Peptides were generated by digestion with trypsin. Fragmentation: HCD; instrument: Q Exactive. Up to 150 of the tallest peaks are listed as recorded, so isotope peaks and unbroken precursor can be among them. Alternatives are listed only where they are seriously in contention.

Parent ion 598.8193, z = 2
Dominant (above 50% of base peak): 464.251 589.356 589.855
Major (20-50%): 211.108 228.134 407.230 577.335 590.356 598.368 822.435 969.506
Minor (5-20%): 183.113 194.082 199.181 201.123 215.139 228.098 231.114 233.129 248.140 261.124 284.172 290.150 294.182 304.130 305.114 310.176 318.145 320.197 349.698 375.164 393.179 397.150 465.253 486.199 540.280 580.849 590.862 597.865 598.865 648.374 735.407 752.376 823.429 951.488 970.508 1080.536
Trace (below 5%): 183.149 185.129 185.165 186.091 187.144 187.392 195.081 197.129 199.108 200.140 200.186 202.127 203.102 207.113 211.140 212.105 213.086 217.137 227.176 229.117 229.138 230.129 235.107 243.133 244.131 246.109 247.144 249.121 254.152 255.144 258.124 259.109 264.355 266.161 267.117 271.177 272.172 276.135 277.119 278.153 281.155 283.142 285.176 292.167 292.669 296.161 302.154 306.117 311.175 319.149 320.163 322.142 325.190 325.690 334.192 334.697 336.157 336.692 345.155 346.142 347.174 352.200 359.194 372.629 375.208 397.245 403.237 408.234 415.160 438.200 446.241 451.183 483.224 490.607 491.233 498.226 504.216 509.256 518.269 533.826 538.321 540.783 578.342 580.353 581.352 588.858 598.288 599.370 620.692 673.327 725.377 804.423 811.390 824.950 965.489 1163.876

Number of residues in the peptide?
Its length is 11 residues.

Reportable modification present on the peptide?
None.

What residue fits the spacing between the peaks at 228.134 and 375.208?
Taking the difference yields 147.074, in agreement with phenylalanine (F), residue mass 147.068.

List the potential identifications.
VQFSSAIGPYK
Conf.: very high

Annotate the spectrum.
310.176 y_2, 407.230 y_3, 464.251 y_4, 577.335 y_5, 648.374 y_6, 735.407 y_7, 822.435 y_8, 969.506 y_9, 228.134 b_2, 375.208 b_3, 292.167 y_2-H2O, 446.241 y_4-H2O, 804.423 y_8-H2O, 951.488 y_9-H2O, 1080.536 y_10-NH3, 540.280 y_10-H2O++, 211.108 b_2-NH3, 200.140 a_2, 185.129 internal AI, 207.113 internal FS-CO, 228.098 internal SSA-H2O, 233.129 internal PY-CO, 235.107 internal FS, 246.109 internal SSA, 248.140 internal QF-CO, 261.124 internal PY, 276.135 internal QF, 304.130 internal FSS-H2O, 318.145 internal GPY, 322.142 internal FSS, 359.194 internal SSAI, 393.179 internal FSSA, 229.138 b_2 isotope, 319.149 internal GPY isotope, 408.234 y_3 isotope, 465.253 y_4 isotope, 540.783 y_10-H2O++ isotope, 578.342 y_5 isotope, 970.508 y_9 isotope

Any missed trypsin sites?
No.

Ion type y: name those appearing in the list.
y2, y3, y4, y5, y6, y7, y8 and y9.

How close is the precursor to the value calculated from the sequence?
That is an error of +0.3 ppm, since the calculated m/z is 598.8191.

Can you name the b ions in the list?
b2 and b3.